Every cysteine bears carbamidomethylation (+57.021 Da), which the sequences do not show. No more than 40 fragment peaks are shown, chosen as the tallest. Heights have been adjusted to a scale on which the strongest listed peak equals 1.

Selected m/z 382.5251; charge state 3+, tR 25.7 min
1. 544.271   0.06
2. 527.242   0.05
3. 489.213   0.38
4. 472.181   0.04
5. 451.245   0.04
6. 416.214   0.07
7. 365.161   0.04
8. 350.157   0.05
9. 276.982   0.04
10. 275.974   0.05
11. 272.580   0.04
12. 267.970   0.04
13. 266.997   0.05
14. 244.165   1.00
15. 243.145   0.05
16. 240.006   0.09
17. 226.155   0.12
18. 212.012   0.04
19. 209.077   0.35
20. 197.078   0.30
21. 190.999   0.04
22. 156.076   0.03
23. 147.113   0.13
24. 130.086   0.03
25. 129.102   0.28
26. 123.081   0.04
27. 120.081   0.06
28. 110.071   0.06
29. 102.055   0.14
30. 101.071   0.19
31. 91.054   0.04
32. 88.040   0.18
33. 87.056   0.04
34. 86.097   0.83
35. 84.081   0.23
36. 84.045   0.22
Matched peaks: y2 at 244.165, imm. L/I at 86.097, b4 at 489.213, y1-H2O at 129.102, imm. K-NH3 at 84.081, imm. Q-NH3 at 84.045, imm. Q at 101.071, imm. D at 88.040, y1 at 147.113, y2-H2O at 226.155, y4 at 416.214, y5 at 544.271, y5-NH3 at 527.242, b2 at 243.145, a1 at 87.056, b4-NH3 at 472.181, y1-NH3 at 130.086
Likeliest peptide: NKMDIQGDPK
ID confidence: very high
Close rivals: -
Monoisotopic mass: 1144.5547 Da
Cleavages seen: 6 of 9
Protein: Myosin-binding protein H (Mybph, P70402)
Position in protein: 424-433
Protein's organism: Mus musculus
Measured neutral mass: 1144.553 Da
Residues whose order the peaks leave open: N1-K2, M3-D4, G7-D8

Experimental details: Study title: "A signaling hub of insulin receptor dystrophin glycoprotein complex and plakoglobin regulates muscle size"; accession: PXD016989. Biological source: Mus musculus. Sample conditions: extract: anion exchange (Resource Q) protein complex fraction, SDS-PAGE lane in-gel digest. Digestion protease: trypsin. Tandem mass spectra were obtained on Q Exactive by means of HCD fragmentation.